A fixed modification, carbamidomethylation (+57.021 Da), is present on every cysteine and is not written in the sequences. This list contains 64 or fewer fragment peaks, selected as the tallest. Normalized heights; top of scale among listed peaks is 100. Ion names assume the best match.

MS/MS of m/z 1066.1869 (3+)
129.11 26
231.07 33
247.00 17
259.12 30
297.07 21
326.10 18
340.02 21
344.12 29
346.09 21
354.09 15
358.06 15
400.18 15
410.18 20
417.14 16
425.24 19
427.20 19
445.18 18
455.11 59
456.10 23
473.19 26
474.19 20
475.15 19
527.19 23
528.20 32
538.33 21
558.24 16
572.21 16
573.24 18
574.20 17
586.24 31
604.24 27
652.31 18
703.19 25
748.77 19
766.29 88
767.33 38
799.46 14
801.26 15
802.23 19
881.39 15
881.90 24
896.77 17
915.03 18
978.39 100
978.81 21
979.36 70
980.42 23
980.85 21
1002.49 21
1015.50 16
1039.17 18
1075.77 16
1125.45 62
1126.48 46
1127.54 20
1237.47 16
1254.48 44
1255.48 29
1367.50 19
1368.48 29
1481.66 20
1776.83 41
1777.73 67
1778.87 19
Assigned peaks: 652.31 y4, 766.29 y5, 881.39 y6, 978.39 y7, 1125.45 y8, 1254.48 y9, 1367.50 y10, 1776.83 y15, 259.12 b2, 358.06 b3, 473.19 b4, 604.24 b5, 703.19 b6, 802.23 b7, 1237.47 y9-NH3, 340.02 b3-H2O, 455.11 b4-H2O, 586.24 b5-H2O, 231.07 a2, 445.18 a4, 456.10 b4-H2O isotope, 767.33 y5 isotope, 1126.48 y8 isotope, 1255.48 y9 isotope
Best candidate: EEVDMVVANTGFKPGAALIEFPDNWQYR
Match confidence: 99%
Runners-up: none found
PTMs: none
Precursor error: +1.7 ppm
Bond coverage: 14 of 27
Protein's organism: Trichodesmium erythraeum
Stretches of unproven order: A8-K13, P14-L18, W25-R28

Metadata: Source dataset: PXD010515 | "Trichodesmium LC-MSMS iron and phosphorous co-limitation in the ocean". Taxon: Trichodesmium erythraeum IMS101. Experimental condition: strain: IMS101. Cleaved with trypsin. Recorded on Orbitrap Fusion. Fragment m/z values are accurate only to about 0.5.